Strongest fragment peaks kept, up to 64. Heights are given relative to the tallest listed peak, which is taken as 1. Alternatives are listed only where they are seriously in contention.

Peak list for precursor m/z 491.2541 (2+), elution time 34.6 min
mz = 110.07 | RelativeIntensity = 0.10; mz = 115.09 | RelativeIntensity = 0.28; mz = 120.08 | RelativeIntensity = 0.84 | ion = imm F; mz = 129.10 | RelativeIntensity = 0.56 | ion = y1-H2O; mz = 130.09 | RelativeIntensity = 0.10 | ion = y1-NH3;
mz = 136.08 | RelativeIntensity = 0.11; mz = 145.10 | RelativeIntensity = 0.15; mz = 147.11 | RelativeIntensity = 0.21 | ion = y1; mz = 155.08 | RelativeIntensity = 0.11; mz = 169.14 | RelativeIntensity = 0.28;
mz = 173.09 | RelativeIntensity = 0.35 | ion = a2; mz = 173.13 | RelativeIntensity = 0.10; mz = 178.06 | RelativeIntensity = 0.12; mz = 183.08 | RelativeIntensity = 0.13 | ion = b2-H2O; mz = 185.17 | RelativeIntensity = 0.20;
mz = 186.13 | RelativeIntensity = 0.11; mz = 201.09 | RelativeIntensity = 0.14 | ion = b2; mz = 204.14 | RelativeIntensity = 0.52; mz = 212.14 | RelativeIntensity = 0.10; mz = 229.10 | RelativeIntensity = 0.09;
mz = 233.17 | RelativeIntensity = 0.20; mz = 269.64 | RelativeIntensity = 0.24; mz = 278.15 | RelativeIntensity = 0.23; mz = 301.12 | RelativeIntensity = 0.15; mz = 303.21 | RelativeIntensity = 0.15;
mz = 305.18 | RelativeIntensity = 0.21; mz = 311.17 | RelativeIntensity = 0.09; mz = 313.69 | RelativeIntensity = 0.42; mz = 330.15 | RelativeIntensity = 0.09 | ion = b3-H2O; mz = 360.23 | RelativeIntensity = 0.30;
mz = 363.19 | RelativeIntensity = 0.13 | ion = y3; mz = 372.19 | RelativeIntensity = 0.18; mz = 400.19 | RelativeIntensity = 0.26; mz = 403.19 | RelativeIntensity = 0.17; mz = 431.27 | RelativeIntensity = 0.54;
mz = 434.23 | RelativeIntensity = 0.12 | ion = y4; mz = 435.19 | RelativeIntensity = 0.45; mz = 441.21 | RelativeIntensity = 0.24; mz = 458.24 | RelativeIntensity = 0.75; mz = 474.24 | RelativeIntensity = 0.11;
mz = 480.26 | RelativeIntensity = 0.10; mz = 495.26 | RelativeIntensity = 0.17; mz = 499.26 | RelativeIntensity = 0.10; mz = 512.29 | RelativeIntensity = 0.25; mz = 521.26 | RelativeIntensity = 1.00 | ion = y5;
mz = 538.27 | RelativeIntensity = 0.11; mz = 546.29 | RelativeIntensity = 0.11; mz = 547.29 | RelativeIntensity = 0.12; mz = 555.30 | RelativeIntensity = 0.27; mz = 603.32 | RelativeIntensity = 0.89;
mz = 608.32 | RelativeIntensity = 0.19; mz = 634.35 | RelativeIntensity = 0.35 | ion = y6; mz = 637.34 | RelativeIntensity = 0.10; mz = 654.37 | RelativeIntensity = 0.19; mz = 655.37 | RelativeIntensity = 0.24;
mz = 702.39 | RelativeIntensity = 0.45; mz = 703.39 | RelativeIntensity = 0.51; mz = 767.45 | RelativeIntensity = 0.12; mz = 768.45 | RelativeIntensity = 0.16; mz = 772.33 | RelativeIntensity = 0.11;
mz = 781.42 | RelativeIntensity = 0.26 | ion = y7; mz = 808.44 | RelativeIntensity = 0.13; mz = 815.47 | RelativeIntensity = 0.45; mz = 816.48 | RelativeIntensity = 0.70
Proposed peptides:
* EAFISASEK (99%)
Modified residues: none
Theoretical neutral mass: 980.4815 Da
Precursor error: +12.4 ppm
Intensity explained: 26%
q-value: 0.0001
Apparently also in the isolation window: TKNNPVLVGDAGVGK [z=3] - y2 204.14, y3 303.21, y4 360.23, y5 431.27, b4 458.24, b5 555.30, y7 603.32, b6 654.37, y8 702.39, b7 767.45, y9 815.47

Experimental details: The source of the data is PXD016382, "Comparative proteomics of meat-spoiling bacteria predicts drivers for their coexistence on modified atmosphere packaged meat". Conditions of this sample: material: bacterial cells; medium: meat simulation medium; time: exponential growth phase. Proteolysis was carried out with trypsin. Precursors were fragmented using HCD; instrument: Q Exactive HF-X.